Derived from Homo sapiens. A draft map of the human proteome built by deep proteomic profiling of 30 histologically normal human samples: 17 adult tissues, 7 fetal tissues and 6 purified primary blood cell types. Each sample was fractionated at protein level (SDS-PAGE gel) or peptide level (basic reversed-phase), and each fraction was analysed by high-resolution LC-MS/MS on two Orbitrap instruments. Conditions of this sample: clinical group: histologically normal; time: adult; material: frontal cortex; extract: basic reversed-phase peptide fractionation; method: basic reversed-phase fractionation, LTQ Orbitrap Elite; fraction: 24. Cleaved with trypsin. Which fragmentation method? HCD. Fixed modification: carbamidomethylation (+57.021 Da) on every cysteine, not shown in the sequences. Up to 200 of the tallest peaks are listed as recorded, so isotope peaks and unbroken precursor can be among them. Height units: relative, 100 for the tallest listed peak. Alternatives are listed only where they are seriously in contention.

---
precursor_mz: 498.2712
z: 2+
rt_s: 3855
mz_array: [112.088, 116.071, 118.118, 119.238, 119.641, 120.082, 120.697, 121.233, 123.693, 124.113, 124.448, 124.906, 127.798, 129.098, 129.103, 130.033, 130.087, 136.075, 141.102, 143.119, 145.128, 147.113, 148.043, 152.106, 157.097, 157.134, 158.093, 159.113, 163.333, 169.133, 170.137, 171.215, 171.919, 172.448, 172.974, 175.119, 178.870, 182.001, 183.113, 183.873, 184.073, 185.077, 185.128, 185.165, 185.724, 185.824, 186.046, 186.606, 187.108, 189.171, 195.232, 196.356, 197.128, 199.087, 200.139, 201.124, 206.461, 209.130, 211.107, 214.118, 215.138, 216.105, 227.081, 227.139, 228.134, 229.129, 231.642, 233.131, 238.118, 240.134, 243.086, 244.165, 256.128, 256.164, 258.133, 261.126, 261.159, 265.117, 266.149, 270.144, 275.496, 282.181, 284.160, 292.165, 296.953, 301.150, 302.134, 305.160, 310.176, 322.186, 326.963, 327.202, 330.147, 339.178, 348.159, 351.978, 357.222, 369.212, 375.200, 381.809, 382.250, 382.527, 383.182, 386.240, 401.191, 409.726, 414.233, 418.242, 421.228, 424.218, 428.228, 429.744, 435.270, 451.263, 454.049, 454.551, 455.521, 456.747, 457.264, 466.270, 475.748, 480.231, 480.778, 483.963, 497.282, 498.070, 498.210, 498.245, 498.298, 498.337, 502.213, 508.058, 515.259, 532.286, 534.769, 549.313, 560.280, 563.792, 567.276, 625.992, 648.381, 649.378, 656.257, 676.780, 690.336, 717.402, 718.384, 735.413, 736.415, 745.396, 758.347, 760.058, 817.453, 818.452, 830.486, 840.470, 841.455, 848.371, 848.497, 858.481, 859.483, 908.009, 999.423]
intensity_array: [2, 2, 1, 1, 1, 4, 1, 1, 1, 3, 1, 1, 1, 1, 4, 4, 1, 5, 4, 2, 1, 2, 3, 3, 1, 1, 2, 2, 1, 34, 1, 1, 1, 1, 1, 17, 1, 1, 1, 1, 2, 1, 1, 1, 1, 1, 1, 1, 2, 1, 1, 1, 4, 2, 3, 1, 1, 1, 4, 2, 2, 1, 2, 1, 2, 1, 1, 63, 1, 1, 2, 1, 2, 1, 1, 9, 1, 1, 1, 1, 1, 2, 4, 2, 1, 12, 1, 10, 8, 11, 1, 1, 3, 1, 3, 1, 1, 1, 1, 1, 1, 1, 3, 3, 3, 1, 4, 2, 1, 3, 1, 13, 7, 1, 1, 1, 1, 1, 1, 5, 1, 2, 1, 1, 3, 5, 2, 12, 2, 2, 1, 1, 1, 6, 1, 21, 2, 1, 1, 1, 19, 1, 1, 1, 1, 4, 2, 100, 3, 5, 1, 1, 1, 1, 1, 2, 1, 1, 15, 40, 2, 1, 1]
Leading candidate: M(ox)ISVNIFR
P(correct): 99%
Mods: oxidation on M1
Molecular formula: C44H74N12O12S
Cleavages seen: 7 of 7
From protein: Serine/threonine-protein phosphatase 2A 56 kDa regulatory subunit beta isoform (PPP2R5B, Q15173)
Protein positions: 132-139
Organism: Homo sapiens
Precursor neutral mass: 994.528 Da
Residues whose order the peaks leave open: none
Annotated peaks: 112.088 is Imm-R-NH3 | 120.082 is Imm-F | 158.093 is y1-NH3 | 159.113 is int(SV-CO) | 175.119 is y1 | 183.113 is int(IS-H2O) | 187.108 is int(SV) | 197.128 is b2-CH4SO | 200.139 is int(NI-CO) | 201.124 is int(IS) | 214.118 is int(VN) | 228.134 is int(NI) | 233.131 is a2 | 261.126 is b2 | 261.159 is int(IF) | 284.160 is b3-CH4SO | 301.150 is int(SVN) | 305.160 is y2-NH3 | 322.186 is y2 | 327.202 is int(VNI) | 330.147 is b3-H2O | 348.159 is b3 | 375.200 is int(NIF) | 414.233 is int(ISVN) | 418.242 is y3-NH3 | 435.270 is y3 | 466.270 is p-CH4SO²⁺ | 532.286 is y4-NH3 | 549.313 is y4 | 648.381 is y5 | 717.402 is y6-H2O | 718.384 is y6-NH3 | 735.413 is y6 | 736.415 is y6 M+1 | 830.486 is y7-H2O | 848.497 is y7